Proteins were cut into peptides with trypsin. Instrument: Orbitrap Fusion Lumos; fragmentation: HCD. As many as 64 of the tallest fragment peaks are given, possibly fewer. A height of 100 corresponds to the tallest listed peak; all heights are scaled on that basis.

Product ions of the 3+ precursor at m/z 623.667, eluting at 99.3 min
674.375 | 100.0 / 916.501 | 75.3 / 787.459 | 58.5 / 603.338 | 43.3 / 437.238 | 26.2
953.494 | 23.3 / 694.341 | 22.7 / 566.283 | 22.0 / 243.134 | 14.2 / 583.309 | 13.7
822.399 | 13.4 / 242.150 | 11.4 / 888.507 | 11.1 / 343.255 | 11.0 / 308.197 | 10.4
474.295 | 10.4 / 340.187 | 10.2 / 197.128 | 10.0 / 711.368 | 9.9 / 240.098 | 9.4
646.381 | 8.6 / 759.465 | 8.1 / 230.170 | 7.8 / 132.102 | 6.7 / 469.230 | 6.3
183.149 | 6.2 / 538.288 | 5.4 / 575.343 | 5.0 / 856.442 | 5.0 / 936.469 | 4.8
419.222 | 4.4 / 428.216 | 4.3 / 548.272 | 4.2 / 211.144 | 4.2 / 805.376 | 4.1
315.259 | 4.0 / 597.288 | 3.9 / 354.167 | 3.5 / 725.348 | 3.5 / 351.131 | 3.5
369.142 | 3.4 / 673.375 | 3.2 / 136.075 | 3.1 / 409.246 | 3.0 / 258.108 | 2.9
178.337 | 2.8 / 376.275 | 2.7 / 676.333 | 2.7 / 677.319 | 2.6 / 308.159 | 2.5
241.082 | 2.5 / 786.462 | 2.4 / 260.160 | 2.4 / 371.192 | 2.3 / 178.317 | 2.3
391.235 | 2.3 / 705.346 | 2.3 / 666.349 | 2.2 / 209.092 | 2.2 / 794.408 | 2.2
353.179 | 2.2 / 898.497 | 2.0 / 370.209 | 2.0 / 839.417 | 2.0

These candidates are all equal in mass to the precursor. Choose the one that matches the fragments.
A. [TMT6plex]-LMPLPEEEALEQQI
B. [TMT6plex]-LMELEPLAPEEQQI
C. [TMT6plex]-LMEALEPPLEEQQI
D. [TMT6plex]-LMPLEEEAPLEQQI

[TMT6plex]-LMEALEPPLEEQQI (C). Matched b and y ions per candidate: 4 for A, 5 for B, 10 for C and 4 for D.

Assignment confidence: confident
Assignments:
132.102,y1+
183.149,int. PL-CO
211.144,int. PL
230.170,tag ion
240.098,int. EQ-H2O
242.150,y2-H2O+
243.134,y2-NH3+
258.108,int. EQ
260.160,y2+
308.197,int. PPL
315.259,a1+
340.187,int. LEP
343.255,b1+
370.209,y3-H2O+
371.192,y3-NH3+
437.238,int. LEPP
469.230,int. PLEE
474.295,b2+
566.283,int. PPLEE
575.343,a3+
597.288,int. PLEEQ
603.338,b3+
646.381,a4+
674.375,b4+
694.341,int. PPLEEQ
725.348,int. PLEEQQ
759.465,a5+
787.459,b5+
839.417,y7-NH3+
856.442,y7+
888.507,a6+
898.497,b6-H2O+
916.501,b6+
936.469,y8-NH3+
953.494,y8+